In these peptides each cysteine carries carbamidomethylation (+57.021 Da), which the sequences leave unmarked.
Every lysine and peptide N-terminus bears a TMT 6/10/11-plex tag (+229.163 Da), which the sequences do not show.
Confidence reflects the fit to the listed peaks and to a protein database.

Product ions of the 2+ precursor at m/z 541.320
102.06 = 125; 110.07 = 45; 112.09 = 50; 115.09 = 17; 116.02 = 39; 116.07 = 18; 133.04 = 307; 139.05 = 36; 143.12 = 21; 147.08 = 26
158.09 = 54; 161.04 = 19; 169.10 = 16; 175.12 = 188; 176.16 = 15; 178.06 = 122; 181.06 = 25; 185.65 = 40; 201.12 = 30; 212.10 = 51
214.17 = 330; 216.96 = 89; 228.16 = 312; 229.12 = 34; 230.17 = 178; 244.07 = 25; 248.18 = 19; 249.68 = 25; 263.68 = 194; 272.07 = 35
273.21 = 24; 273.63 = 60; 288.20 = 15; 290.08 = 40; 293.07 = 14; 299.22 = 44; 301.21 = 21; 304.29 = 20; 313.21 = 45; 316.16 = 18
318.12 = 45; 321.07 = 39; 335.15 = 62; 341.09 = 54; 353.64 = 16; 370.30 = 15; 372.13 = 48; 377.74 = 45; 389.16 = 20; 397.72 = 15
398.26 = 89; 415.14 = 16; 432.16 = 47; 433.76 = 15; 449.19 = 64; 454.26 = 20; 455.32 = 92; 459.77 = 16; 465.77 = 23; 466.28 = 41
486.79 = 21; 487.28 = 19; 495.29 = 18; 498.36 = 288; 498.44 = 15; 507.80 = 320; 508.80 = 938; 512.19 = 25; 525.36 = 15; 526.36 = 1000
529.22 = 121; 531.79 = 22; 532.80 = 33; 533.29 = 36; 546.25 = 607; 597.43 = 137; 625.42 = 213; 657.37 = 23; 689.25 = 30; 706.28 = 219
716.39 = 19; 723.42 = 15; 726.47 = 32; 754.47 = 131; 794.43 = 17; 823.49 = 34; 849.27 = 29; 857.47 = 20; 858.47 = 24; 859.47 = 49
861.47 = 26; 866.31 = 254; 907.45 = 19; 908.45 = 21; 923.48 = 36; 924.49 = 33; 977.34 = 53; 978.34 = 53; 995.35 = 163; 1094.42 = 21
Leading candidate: EQVAHIR [very likely]
Elemental formula: C44[13C]4H81N14[15N]O13
Calculated mass: 1080.6243 Da
Intensity explained: 9%
Bonds covered: 4 of 6
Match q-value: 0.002
Protein match: non-specific serine/threonine protein kinase (Stk38l, A0ABK0LVI7)
Measured neutral mass: 1080.625 Da
Annotation:
- imm(E), 102.06
- imm(H), 110.07
- imm(R-NH3), 112.09
- y1-NH3, 158.09
- y1, 175.12
- intact tag, 230.17
- y2, 288.20
- b5++, 397.72
- b6++, 454.26
- prec-NH3++, 532.80
- b4, 657.37
- y6, 723.42
- b5, 794.43

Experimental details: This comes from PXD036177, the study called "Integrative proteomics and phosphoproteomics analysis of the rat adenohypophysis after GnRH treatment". The sample was sourced from Rattus norvegicus. Recorded for this sample: material: adenohypophysis; multiplexed conditions: negative control and GnRH (gonadorelin) treated. Digestion protease: trypsin. Instrument used: Q Exactive HF. Fragmentation used: HCD.